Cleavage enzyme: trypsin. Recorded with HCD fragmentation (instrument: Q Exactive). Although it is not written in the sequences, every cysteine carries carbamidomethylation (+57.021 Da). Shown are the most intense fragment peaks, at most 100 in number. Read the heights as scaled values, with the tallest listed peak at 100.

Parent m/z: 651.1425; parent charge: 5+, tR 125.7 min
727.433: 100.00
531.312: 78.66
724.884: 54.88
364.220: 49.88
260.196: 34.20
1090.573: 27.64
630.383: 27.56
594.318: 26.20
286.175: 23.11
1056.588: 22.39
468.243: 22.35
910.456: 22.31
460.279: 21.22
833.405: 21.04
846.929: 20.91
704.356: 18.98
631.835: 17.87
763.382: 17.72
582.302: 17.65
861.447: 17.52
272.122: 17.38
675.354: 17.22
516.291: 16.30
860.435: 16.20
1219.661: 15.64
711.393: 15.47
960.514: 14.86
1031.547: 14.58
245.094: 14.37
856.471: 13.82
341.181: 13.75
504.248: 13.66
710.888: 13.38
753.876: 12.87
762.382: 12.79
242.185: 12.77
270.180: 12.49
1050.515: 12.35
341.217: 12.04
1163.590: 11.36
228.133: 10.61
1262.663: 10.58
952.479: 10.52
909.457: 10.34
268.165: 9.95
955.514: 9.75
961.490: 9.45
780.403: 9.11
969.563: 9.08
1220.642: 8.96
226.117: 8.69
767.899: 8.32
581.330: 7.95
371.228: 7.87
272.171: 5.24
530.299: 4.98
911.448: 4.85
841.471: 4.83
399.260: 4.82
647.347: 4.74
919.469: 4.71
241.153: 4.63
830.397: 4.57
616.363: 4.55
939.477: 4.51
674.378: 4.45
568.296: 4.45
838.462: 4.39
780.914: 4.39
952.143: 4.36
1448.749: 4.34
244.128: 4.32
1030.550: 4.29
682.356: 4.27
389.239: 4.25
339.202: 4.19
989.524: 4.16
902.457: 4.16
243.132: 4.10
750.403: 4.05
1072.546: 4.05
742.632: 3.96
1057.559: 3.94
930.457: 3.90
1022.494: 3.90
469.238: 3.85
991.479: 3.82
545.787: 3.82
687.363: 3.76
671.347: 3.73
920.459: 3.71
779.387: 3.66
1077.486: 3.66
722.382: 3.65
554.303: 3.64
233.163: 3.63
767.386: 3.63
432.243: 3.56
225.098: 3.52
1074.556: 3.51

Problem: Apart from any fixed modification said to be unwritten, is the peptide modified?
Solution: Yes, record oxidation on M16.

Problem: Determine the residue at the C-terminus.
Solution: It is lysine (K).

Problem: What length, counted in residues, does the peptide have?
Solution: 30 residues in total.

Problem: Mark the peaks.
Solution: y2 +LK (260.196), y3 +E (389.239), y4 +A (460.279), y5 +A (531.312), y6 +V (630.383), y7 +P (727.433), y7++ (364.220), y8 +E (856.471), y9 +L (969.563), y10 +S (1056.588), y11 +Y (1219.661), y12++ +K (674.378), y16++ (902.457), b3 +SVV (286.175), b4 +L (399.260), b5 +M (530.299), b13++ (675.354), b14 +V (1448.749), b14++ (724.884), b16++ +PM(ox) (846.929), y2-H2O (242.185), y3-H2O (371.228), y8-H2O (838.462), b3-H2O (268.165), int SH (225.098), int LE (243.132), int DK (244.128), int PM(ox) (245.094), int DGV (272.122), int PVAA (339.202), int PDK (341.181), int PVAAE (468.243), int PVAAEL (581.330), int PDKYSL (704.356)

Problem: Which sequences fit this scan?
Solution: SVVLMSHLGRPDGVPM(ox)PDKYSLEPVAAELK 99%

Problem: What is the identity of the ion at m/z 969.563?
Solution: At m/z 969.563: y9, corresponding to the last 9 residues (LEPVAAELK), charge 1+.

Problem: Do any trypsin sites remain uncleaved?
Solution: Yes, 1; the enzyme did not cut after K19.